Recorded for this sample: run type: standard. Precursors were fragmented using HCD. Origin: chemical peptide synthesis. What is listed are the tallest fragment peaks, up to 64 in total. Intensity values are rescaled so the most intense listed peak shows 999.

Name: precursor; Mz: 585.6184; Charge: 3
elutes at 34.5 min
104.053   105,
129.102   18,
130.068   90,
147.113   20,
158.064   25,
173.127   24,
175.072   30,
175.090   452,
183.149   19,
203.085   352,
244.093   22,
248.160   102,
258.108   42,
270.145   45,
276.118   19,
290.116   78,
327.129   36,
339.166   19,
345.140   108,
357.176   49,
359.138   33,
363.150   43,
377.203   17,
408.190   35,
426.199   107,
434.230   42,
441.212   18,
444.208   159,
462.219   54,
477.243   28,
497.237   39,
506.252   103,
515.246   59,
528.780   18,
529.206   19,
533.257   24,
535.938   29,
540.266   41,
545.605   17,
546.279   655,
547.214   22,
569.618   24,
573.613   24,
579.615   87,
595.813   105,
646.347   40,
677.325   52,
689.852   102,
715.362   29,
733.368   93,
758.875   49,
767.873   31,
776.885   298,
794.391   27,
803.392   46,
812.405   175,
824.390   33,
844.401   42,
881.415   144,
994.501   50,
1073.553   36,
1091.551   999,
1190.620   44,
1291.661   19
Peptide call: MASSSTVPLGFHYETK
P(correct): 99%
Modified residues: none
Calculated mass: 1753.8345 Da
Matched intensity: 75%
Backbone bonds with an ion: 15 of 15
Neutral mass: 1753.833 Da
Residues whose order the peaks leave open: none
Fragment ions: 147.113 [y1] | 248.160 [y2] | 377.203 [y3] | 540.266 [y4] | 677.325 [y5] | 339.166 [y5^2+] | 824.390 [y6] | 881.415 [y7] | 441.212 [y7^2+] | 994.501 [y8] | 1091.551 [y9] | 546.279 [y9^2+] | 1190.620 [y10] | 595.813 [y10^2+] | 1291.661 [y11] | 689.852 [y12^2+] | 733.368 [y13^2+] | 776.885 [y14^2+] | 812.405 [y15^2+] | 203.085 [b2] | 290.116 [b3] | 129.102 [y1-H2O] | 767.873 [y14-H2O^2+] | 803.392 [y15-H2O^2+] | 359.138 [b4-H2O] | 547.214 [b6-H2O] | 175.090 [a2] | 579.615 [p-H2O^3+] | 175.072 [internal SS] | 258.108 [internal SST-H2O] | 276.118 [internal SST] | 363.150 [internal SSST] | 104.053 [imm. M]